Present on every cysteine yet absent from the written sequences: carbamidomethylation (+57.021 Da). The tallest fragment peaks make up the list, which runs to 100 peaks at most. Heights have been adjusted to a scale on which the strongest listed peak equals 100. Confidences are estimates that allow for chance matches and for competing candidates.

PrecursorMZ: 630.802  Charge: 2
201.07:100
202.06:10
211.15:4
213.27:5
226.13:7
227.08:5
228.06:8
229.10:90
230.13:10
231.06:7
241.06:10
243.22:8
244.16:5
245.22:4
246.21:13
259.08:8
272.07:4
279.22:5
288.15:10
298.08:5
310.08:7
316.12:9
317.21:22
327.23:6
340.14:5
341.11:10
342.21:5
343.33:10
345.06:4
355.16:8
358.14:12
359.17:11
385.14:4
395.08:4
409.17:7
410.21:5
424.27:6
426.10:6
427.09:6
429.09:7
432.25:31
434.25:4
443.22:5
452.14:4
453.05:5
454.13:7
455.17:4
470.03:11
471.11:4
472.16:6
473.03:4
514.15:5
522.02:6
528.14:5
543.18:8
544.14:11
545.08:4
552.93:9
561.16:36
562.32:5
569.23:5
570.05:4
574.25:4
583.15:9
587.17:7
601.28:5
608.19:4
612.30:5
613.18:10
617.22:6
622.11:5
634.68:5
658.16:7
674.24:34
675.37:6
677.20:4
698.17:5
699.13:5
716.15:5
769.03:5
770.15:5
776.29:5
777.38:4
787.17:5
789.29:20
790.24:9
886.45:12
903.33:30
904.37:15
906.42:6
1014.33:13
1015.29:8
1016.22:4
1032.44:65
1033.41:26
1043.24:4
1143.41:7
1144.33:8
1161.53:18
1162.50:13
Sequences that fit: {"VEENDLEDAVK": 0.99}
Formula: C52H85N13O23 | Backbone bonds with an ion: 9 of 10 | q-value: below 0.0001 | From protein: Shikimate dehydrogenase (NADP(+)) (aroE, P54374) | Position in protein: 39-49 | Organism: Bacillus subtilis | Observed mass: 1259.589 Da
Identified fragments: 201.07 [a2]; 211.15 [b2-H2O]; 229.10 [b2]; 246.21 [y2]; 317.21 [y3]; 340.14 [b3-H2O]; 341.11 [b3-NH3]; 358.14 [b3]; 432.25 [y4]; 454.13 [b4-H2O]; 472.16 [b4]; 543.18 [y5-H2O]; 561.16 [y5]; 562.32 [y5 isotope]; 569.23 [b5-H2O]; 587.17 [b5]; 674.24 [y6]; 675.37 [y6 isotope]; 789.29 [y7]; 790.24 [y7 isotope]; 886.45 [y8-NH3]; 903.33 [y8]; 904.37 [y8 isotope]; 1032.44 [y9]; 1033.41 [y9 isotope]; 1143.41 [y10-H2O]; 1161.53 [y10]; 1162.50 [y10 isotope]

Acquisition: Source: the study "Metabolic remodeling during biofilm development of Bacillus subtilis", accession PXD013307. Sample origin: Bacillus subtilis subsp. subtilis NCIB 3610 = ATCC 6051 = DSM 10. Sample details: strain: NCIB 3610; material: pellicle biofilm cells; time: 32 h. The proteins underwent trypsin digestion. MS2 fragmentation method: HCD. Fragment m/z values are accurate only to about 0.5.